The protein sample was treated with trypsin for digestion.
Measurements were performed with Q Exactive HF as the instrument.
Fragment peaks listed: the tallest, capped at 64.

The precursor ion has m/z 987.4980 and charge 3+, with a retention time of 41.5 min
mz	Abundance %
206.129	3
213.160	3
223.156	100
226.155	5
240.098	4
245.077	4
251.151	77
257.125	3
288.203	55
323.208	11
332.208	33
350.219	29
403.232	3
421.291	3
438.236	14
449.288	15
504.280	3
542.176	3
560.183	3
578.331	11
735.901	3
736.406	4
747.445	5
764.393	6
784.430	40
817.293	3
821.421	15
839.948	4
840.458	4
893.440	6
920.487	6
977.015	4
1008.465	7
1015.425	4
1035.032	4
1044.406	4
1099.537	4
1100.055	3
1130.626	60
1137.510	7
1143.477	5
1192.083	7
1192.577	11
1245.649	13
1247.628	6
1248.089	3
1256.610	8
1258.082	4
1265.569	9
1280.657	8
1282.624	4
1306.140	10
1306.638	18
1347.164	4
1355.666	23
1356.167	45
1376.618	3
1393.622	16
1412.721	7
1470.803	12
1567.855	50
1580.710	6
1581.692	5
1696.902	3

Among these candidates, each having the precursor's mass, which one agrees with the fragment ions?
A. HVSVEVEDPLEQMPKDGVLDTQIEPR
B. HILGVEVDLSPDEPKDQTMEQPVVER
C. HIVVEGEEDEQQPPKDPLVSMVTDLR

The peptide is HIVVEGEEDEQQPPKDPLVSMVTDLR (C). The number of matched b and y ions is 1 for A, 3 for B and 26 for C.

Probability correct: 99%
Ions assigned:
213.160	int IV
223.156	a2
226.155	int PK
245.077	int ED
251.151	b2
257.125	int QQ
288.203	y2
323.208	int PPK
332.208	b3-H2O
350.219	b3
403.232	y3
421.291	a4
438.236	int PPKD
449.288	b4
504.280	y4
578.331	b5
735.901	y13(2+)
736.406	y13(2+)+i
764.393	b7
784.430	y14(2+)
821.421	y7
839.948	y15-NH3(2+)
893.440	b8
920.487	y8
977.015	y17(2+)
1008.465	b9
1130.626	y10
1137.510	b10
1192.083	y21(2+)
1192.577	y21(2+)+i
1245.649	y11
1248.089	y22-NH3(2+)
1256.610	y22(2+)
1265.569	b11
1306.140	y23(2+)
1306.638	y23(2+)+i
1347.164	y24-NH3(2+)
1355.666	y24(2+)
1356.167	y24(2+)+i
1393.622	b12
1470.803	y13
1567.855	y14